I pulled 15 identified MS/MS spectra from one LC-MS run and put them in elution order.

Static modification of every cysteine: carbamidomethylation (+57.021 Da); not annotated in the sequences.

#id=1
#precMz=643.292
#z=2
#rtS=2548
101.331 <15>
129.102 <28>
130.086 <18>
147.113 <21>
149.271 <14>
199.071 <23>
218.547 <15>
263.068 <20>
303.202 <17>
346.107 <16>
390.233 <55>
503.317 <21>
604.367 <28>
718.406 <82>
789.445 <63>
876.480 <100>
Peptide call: M(ox)DM(ox)SANTLSGVK - 0.99
Formula: C50H88N14O21S2
Protein match: Carbon monoxide-induced hydrogenase, large subunit (NAMH_1057, B9L9Z8)
Peak labels: y9 = 876.480 | y7 = 718.406 | y8 = 789.445 | y4 = 390.233 | y1-H2O = 129.102 | y6 = 604.367 | b2-CH4SO = 199.071 | y1 = 147.113 | y5 = 503.317 | b2 = 263.068 | y1-NH3 = 130.086 | y3 = 303.202 | b3-CH4SO = 346.107

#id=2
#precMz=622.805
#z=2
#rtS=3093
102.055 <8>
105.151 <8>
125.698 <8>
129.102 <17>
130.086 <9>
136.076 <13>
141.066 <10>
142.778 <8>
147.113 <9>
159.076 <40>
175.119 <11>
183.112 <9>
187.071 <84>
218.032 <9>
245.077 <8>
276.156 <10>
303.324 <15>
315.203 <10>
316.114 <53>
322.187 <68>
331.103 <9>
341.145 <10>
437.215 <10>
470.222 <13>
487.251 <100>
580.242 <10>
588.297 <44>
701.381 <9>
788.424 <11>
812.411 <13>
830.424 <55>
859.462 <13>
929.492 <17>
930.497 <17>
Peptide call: GEEVELTPNEK - 0.99
Formula: C52H85N13O22
Protein match: Two component transcriptional regulator, winged helix family (NAMH_0557, B9L8L5)
Peak labels: y4 = 487.251 | b2 = 187.071 | y7 = 830.424 | b3 = 316.114 | y5 = 588.297 | a2 = 159.076 | y8+i = 930.497 | y8 = 929.492 | y1-H2O = 129.102 | y7-H2O = 812.411 | y4-NH3 = 470.222 | y2 = 276.156 | internal PNE = 341.145 | y6 = 701.381 | y1-NH3 = 130.086 | y1 = 147.113 | imm. E = 102.055

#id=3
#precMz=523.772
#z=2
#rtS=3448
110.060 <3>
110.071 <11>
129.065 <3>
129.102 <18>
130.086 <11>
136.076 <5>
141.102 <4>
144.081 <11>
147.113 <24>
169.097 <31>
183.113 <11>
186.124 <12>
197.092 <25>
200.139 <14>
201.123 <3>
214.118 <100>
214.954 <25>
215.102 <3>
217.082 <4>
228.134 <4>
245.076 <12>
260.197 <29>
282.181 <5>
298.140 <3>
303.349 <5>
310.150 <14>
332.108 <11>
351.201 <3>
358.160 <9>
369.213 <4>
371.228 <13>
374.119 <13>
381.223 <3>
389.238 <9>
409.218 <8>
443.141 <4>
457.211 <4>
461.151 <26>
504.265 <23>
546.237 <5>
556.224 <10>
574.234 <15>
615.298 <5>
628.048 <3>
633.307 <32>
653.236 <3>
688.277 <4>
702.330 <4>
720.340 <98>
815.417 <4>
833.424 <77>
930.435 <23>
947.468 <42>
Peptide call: VNLSEDEIK - 0.99
Formula: C44H75N11O18
Protein match: PpiC domain-containing protein (NAMH_0972, B9L9R5)
Peak labels: b2 = 214.118 | y6 = 720.340 | y7 = 833.424 | y8 = 947.468 | y5 = 633.307 | y2 = 260.197 | internal SEDE = 461.151 | b2-NH3 = 197.092 | y1 = 147.113 | y4 = 504.265 | y8-NH3 = 930.435 | y1-H2O = 129.102 | internal NL-CO = 200.139 | y3-H2O = 371.228 | internal EDE = 374.119 | internal ED = 245.076 | a2 = 186.124 | internal SED = 332.108 | internal LS-H2O = 183.113 | y1-NH3 = 130.086 | y3 = 389.238 | internal DEI = 358.160 | y5-H2O = 615.298 | internal NL = 228.134 | internal SE = 217.082 | y7-H2O = 815.417 | y6-H2O = 702.330 | internal LS = 201.123

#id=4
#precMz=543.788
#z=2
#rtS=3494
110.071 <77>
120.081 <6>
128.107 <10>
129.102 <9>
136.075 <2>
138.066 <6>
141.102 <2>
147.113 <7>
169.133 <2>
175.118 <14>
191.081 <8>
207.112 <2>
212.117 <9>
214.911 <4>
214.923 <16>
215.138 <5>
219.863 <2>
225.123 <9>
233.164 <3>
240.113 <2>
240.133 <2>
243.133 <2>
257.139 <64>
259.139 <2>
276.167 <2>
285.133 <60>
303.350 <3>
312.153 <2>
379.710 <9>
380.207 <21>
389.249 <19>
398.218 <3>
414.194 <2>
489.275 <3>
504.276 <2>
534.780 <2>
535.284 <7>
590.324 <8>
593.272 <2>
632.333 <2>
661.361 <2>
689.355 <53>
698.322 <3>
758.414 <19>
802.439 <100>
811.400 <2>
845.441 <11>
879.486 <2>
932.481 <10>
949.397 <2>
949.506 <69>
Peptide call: HFIGQDLTR - 0.99
Formula: C48H75N15O14
Protein match: Glutamyl-tRNA reductase (hemA, B9L8M0)
Peak labels: y7 = 802.439 | imm. H = 110.071 | y8 = 949.506 | a2 = 257.139 | b2 = 285.133 | y6 = 689.355 | b3-H2O = 380.207 | y3 = 389.249 | y1 = 175.118 | y8-NH3 = 932.481 | imm. F = 120.081 | internal LT = 215.138 | b3 = 398.218 | b6 = 698.322 | parent-H2O(2+) = 534.780 | internal IGQD = 414.194 | y4 = 504.276 | y5 = 632.333 | y2 = 276.167 | y2-NH3 = 259.139 | b7 = 811.400

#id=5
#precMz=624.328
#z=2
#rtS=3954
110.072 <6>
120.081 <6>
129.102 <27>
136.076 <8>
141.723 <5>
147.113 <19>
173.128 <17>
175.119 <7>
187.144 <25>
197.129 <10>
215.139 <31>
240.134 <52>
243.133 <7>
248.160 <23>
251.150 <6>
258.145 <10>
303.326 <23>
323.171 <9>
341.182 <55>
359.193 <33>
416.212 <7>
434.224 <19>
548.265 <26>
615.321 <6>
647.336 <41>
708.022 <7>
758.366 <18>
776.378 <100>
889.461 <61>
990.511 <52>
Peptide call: GSLTIEVNGETK - 0.99
Formula: C52H90N14O21
Protein match: Aspartyl/glutamyl-tRNA(Asn/Gln) amidotransferase subunit B (gatB, B9LA32)
Peak labels: y7 = 776.378 | y8 = 889.461 | b4-H2O = 341.182 | b3-H2O = 240.134 | y9 = 990.511 | y6 = 647.336 | b4 = 359.193 | internal LT = 215.139 | y1-H2O = 129.102 | y5 = 548.265 | internal LT-CO = 187.144 | y2 = 248.160 | y4 = 434.224 | y1 = 147.113 | y7-H2O = 758.366 | internal LT-H2O = 197.129 | b3 = 258.145 | y4-H2O = 416.212 | internal IE = 243.133 | parent-H2O(2+) = 615.321

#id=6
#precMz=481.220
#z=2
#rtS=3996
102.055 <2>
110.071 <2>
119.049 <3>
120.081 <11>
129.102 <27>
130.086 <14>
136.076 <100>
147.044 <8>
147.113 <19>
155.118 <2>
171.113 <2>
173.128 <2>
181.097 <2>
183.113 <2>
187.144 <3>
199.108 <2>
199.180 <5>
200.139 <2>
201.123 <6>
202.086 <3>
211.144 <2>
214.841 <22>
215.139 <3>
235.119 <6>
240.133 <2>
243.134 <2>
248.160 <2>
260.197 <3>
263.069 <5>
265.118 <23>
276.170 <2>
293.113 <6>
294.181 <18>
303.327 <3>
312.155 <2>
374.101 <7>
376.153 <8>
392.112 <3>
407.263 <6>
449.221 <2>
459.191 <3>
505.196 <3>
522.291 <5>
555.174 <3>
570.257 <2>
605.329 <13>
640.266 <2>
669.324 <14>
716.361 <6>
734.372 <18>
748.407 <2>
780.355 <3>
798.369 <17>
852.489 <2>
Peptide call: YEM(ox)DIFK - 0.99
Formula: C44H64N8O14S
Protein match: DUF505 domain-containing protein (NAMH_1115, B9LA53)
Peak labels: imm. Y = 136.076 | y1-H2O = 129.102 | a2 = 265.118 | y1 = 147.113 | y2 = 294.181 | y6-CH4SO = 734.372 | y6 = 798.369 | y1-NH3 = 130.086 | y5 = 669.324 | y5-CH4SO = 605.329 | imm. F = 120.081 | internal M(ox)DI = 376.153 | internal EM(ox)D-H2O = 374.101 | b2 = 293.113 | y3 = 407.263 | y4 = 522.291 | internal M(ox)D = 263.069 | b4 = 555.174 | internal EM(ox)D = 392.112 | internal EM(ox)DI = 505.196 | y6-H2O = 780.355 | parent-CH4SO(2+) = 449.221 | y2-H2O = 276.170 | imm. E = 102.055

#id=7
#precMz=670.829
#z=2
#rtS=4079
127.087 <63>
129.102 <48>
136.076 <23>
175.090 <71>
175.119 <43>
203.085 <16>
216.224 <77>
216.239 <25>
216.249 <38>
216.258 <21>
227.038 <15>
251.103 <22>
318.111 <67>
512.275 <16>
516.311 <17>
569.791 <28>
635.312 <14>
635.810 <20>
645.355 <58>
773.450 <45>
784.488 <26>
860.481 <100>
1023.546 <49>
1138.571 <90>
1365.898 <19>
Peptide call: AMDYSKEDILR - 0.99
Formula: C57H93N15O20S
Protein match: DNA-directed RNA polymerase subunit beta (rpoB, B9L7J6)
Peak labels: y7 = 860.481 | y9 = 1138.571 | a2 = 175.090 | b3 = 318.111 | y5 = 645.355 | y8 = 1023.546 | y6 = 773.450 | y1 = 175.119 | y9(2+) = 569.791 | imm. Y = 136.076 | internal YS = 251.103 | y10(2+)+i = 635.810 | y4 = 516.311 | y8(2+) = 512.275 | b2 = 203.085 | y10(2+) = 635.312

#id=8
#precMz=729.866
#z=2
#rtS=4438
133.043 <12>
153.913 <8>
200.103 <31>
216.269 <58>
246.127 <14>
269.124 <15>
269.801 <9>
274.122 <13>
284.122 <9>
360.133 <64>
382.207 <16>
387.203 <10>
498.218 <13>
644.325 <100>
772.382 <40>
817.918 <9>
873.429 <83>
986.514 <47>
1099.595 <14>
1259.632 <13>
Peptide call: AQCLLTGAPGEVDK - 0.90
Formula: C61H103N17O22S
Protein match: Aspartate--tRNA(Asp/Asn) ligase (aspS, B9L9Y6)
Peak labels: y6 = 644.325 | y9 = 873.429 | b3 = 360.133 | y10 = 986.514 | y8 = 772.382 | b2 = 200.103 | y11 = 1099.595 | internal CL-CO = 246.127 | y12 = 1259.632 | internal CL = 274.122 | internal PGEVD = 498.218 | imm. C(cam) = 133.043 | internal CLL = 387.203 | internal PGE = 284.122

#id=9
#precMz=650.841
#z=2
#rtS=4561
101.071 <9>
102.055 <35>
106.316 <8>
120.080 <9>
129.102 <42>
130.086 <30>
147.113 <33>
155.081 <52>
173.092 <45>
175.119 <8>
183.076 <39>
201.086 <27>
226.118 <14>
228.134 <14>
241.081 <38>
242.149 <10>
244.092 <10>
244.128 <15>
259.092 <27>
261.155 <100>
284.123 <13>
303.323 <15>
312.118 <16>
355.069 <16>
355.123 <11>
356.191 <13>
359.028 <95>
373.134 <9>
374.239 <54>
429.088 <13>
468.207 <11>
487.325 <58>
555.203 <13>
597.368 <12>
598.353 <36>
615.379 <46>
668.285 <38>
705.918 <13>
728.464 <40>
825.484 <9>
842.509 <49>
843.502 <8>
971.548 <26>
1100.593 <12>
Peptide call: EAEENLQLLNK - 0.99
Formula: C55H93N15O21
Protein match: diguanylate cyclase (NAMH_1049, B9L9Z0)
Peak labels: y2 = 261.155 | y4 = 487.325 | y3 = 374.239 | y7 = 842.509 | y5 = 615.379 | a2 = 173.092 | y1-H2O = 129.102 | y6 = 728.464 | b2-H2O = 183.076 | internal EE-H2O = 241.081 | b6-H2O = 668.285 | y5-NH3 = 598.353 | a1 = 102.055 | y1 = 147.113 | y1-NH3 = 130.086 | b2 = 201.086 | internal EE = 259.092 | y8 = 971.548 | b3-H2O = 312.118 | y2-NH3 = 244.128 | internal NL = 228.134 | b5-H2O = 555.203 | internal NLQ = 356.191 | y9 = 1100.593 | internal EEN-H2O = 355.123 | internal EN = 244.092 | internal LQ = 242.149 | y7-NH3 = 825.484 | internal EEN = 373.134 | imm. Q = 101.071

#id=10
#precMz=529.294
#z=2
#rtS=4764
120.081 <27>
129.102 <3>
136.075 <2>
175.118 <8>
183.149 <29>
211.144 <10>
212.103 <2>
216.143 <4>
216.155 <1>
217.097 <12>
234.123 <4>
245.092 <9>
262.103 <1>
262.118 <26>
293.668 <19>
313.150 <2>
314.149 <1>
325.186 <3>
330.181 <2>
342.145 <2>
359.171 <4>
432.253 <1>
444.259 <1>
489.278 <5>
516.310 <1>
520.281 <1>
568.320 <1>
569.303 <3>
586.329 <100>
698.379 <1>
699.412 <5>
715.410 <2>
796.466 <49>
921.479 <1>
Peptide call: FNPLPGSAVR - 0.99
Formula: C48H76N14O13
Protein match: Peptidase M23B (NAMH_1549, B9L6F0)
Peak labels: y6 = 586.329 | y8 = 796.466 | internal PL-CO = 183.149 | imm. F = 120.081 | b2 = 262.118 | y6(2+) = 293.668 | internal PL = 211.144 | b2-NH3 = 245.092 | y1 = 175.118 | y5 = 489.278 | y7 = 699.412 | a2 = 234.123 | b3 = 359.171 | b5 = 569.303 | internal NPL = 325.186 | internal PGSA = 313.150 | b3-NH3 = 342.145 | internal NP = 212.103 | y6-H2O = 568.320 | y4 = 432.253

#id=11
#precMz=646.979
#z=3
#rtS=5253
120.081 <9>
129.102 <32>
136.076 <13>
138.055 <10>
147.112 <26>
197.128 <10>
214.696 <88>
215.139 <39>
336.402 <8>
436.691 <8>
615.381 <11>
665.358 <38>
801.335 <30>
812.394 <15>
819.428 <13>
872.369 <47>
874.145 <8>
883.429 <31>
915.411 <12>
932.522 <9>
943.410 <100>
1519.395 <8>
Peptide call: AVRDDEDAALAM(ox)GVNTFK - 0.90
Formula: C81H131N23O30S
Protein match: Abc transport system permease protein (NAMH_0082, B9L7B5)
Peak labels: b9 = 943.410 | b8 = 872.369 | y6 = 665.358 | y1-H2O = 129.102 | y8 = 883.429 | b7 = 801.335 | y1 = 147.112 | y7 = 812.394 | y8-CH4SO = 819.428 | a9 = 915.411 | imm. F = 120.081 | y9-CH4SO = 932.522 | b8(2+) = 436.691

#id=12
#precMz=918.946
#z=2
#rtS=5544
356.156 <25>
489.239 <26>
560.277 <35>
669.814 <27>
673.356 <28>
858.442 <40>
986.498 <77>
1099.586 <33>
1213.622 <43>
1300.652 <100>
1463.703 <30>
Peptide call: ASNTYSNLQNAIAANER - 0.99
Formula: C75H121N25O29
Protein match: Multidrug resistance protein msba (NAMH_1726, B9L6W7)
Peak labels: y12 = 1300.652 | y9 = 986.498 | y11 = 1213.622 | y8 = 858.442 | y5 = 560.277 | y10 = 1099.586 | y13 = 1463.703 | y6 = 673.356 | y4 = 489.239 | b4-H2O = 356.156

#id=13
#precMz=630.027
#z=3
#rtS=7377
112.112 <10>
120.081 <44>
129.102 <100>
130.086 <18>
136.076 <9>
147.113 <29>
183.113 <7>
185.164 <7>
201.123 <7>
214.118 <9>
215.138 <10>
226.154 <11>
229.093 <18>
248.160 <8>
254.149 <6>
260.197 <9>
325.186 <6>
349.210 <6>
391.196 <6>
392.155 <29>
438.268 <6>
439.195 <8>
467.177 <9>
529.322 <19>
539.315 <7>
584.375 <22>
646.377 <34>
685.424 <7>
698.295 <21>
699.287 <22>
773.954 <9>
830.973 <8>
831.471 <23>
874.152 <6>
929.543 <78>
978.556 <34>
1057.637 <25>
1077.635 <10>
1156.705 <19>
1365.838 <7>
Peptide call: AGVNNYIVKPFTPQVLK - 0.99
Formula: C89H142N22O23
Protein match: Chemotaxis response regulator (NAMH_0134, B9L7G3)
Peak labels: y1-H2O = 129.102 | y8 = 929.543 | imm. F = 120.081 | internal NNY = 392.155 | y1 = 147.113 | y9 = 1057.637 | y5 = 584.375 | y9(2+) = 529.322 | y10 = 1156.705 | internal NN = 229.093 | y1-NH3 = 130.086 | internal KP = 226.154 | y2 = 260.197 | imm. Y = 136.076 | internal VN = 214.118 | y13(2+) = 773.954 | y14(2+) = 830.973 | b5-NH3 = 439.195 | y6 = 685.424 | internal PQV = 325.186 | internal NYI = 391.196 | internal PQVL = 438.268

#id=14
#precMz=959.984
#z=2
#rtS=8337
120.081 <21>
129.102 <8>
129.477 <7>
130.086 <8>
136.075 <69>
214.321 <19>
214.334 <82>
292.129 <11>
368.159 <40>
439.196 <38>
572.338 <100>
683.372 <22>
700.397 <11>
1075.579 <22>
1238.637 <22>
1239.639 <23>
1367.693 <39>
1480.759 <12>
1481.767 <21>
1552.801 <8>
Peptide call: FGYAIEYDFIQPTNLK - 0.90
Formula: C92H131N19O26
Protein match: tRNA uridine 5-carboxymethylaminomethyl modification enzyme MnmG (mnmG, B9L7W7)
Peak labels: y5 = 572.338 | imm. Y = 136.075 | b3 = 368.159 | b4 = 439.196 | y10+i = 1239.639 | y6-NH3 = 683.372 | y9 = 1075.579 | y10 = 1238.637 | y12+i = 1481.767 | imm. F = 120.081 | y12 = 1480.759 | y6 = 700.397 | internal GYA = 292.129 | y1-NH3 = 130.086 | y1-H2O = 129.102

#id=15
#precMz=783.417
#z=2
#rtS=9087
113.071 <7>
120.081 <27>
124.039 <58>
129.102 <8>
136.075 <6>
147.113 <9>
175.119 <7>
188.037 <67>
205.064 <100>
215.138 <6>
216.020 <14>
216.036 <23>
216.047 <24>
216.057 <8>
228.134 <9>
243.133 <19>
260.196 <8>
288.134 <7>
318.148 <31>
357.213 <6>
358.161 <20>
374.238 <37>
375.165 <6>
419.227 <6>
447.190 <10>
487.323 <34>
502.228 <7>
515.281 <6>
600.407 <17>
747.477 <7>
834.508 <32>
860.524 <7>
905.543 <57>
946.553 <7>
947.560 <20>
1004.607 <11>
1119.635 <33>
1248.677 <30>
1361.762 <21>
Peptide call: GM(ox)LEDVASFIINLK - 0.99
Formula: C70H116N16O22S
Protein match: DNA-directed RNA polymerase subunit alpha (rpoA, B9L6T7)
Peak labels: b2 = 205.064 | y8 = 905.543 | y3 = 374.238 | y4 = 487.323 | y10 = 1119.635 | y7 = 834.508 | b3 = 318.148 | y11 = 1248.677 | imm. F = 120.081 | y12 = 1361.762 | internal LED = 358.161 | internal LE = 243.133 | y5 = 600.407 | y9 = 1004.607 | b4 = 447.190 | y1 = 147.113 | internal IN = 228.134 | y2 = 260.196 | y1-H2O = 129.102 | y6 = 747.477 | internal ASFI = 419.227 | y3-NH3 = 357.213 | internal LE-CO = 215.138

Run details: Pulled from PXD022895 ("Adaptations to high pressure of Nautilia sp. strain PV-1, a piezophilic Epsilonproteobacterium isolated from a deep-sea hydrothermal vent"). The sample was prepared from Nautilia sp. PV-1. The study examines how hydrostatic pressure affects protein expression in a piezophilic, thermophilic, chemolithoautotrophic deep-sea vent bacterium. Cells were grown in a high-pressure continuous culture at high pressure (20 MPa) and low pressure, and in low-pressure batch culture, and compared by label-free spectral-counting proteomics with two biological and two technical replicates. Sample details: strain: PV-1; material: cells; genome: NZ_CP026530. Digestion protease: trypsin. Measured on Q Exactive HF.